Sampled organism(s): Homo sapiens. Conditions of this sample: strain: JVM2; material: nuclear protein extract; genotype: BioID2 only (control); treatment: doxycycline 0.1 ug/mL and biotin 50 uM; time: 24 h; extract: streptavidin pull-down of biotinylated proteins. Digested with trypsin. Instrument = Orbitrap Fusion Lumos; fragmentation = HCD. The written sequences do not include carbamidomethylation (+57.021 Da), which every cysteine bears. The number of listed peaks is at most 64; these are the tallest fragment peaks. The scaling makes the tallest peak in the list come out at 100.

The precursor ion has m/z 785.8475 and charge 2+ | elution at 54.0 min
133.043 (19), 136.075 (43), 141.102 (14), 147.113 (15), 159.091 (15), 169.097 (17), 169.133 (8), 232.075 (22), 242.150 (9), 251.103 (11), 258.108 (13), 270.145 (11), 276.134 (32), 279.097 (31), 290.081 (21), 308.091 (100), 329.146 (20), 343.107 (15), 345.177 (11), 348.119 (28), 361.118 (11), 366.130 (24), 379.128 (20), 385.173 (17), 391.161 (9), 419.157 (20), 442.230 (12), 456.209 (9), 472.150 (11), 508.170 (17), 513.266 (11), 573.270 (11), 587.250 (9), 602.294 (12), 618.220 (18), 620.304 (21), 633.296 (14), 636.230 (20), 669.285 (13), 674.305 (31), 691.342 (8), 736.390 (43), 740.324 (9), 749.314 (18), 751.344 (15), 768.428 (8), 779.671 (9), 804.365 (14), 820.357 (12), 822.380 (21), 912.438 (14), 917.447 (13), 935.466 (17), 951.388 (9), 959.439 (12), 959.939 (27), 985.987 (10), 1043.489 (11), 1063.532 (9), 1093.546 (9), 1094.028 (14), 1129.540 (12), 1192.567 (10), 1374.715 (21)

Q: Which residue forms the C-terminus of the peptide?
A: Glutamate, E.

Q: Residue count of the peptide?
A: A total of 14 residues.

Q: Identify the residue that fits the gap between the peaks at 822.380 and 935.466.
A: The gap amounts to 113.086; the matching residue is leucine or isoleucine (L/I) at residue mass 113.084.

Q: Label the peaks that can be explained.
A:
- y2, 308.091
- y3, 379.128
- y4, 508.170
- y5, 636.230
- y6, 749.314
- y7, 820.357
- y8, 951.388
- b2, 276.134
- b6, 620.304
- b7, 751.344
- b8, 822.380
- b9, 935.466
- b10, 1063.532
- b11, 1192.567
- y2-H2O, 290.081
- y3-H2O, 361.118
- y5-H2O, 618.220
- b6-H2O, 602.294
- b8-H2O, 804.365
- b9-H2O, 917.447
- int(QEA), 329.146
- int(SSAV), 345.177
- int(ALQE), 442.230
- imm(C(cam)), 133.043

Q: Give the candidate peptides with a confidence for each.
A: FQSSAVMALQEACE - near certain

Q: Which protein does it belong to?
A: Histone H3.1 (H3C1, P68431), residues 85 to 98; it is shared, with other genes numbering 1.